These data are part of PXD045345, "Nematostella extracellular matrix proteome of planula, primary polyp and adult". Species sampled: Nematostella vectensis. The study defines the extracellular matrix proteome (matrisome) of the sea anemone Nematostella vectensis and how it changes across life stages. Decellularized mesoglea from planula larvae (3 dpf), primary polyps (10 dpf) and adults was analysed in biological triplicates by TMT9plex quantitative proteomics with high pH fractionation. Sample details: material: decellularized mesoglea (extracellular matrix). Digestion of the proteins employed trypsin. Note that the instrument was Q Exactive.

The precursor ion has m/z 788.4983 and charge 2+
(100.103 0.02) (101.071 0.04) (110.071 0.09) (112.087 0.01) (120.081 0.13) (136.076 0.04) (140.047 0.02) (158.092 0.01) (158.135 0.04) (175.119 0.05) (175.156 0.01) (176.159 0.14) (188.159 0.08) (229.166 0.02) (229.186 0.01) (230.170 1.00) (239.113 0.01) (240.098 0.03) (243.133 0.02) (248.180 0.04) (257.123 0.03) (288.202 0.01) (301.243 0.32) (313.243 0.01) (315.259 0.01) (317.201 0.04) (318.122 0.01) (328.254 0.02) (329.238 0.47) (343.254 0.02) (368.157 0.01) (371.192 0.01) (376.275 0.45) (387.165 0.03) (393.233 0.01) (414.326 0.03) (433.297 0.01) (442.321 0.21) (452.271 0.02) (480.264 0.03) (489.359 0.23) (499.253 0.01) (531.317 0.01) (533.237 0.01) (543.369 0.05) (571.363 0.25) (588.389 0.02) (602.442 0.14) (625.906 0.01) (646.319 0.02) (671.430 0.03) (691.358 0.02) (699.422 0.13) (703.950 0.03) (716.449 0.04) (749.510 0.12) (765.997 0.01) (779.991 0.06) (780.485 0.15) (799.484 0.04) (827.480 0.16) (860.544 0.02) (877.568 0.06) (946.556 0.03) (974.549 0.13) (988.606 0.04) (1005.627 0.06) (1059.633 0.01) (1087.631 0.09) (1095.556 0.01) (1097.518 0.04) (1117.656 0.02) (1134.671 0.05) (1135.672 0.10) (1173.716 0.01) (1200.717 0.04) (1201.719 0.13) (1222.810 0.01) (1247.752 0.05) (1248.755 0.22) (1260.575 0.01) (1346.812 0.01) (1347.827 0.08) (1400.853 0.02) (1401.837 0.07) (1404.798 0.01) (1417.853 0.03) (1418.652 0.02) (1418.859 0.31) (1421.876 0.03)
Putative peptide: (+229.16)-VLEQQFLLK(+229.16) (confident)
Calculated mass: 1574.9802 Da
Error: +1.2 ppm
Intensity explained: 65%
Protein match: Very long-chain specific acyl-CoA dehydrogenase, mitochondrial (NEMVEDRAFT_v1g226991, A7SA87)
Protein positions: 484-492
Measured neutral mass: 1574.982 Da
Fragment annotation: immonium Q 101.071 | immonium F 120.081 | tag ion 230.170 | internal LE 243.133 | internal QQ 257.123 | a1 301.243 | b1 329.238 | internal LEQ 371.192 | y1 376.275 | a2 414.326 | b2 442.321 | y2 489.359 | internal LEQQ 499.253 | internal EQQF 533.237 | a3 543.369 | b3 571.363 | y3 602.442 | a4 671.430 | b4 699.422 | y4 749.510 | a5 799.484 | b5 827.480 | y5-NH3 860.544 | y5 877.568 | a6 946.556 | b6 974.549 | y6-NH3 988.606 | y6 1005.627 | a7 1059.633 | b7 1087.631 | y7 1134.671 | b8 1200.717 | y8 1247.752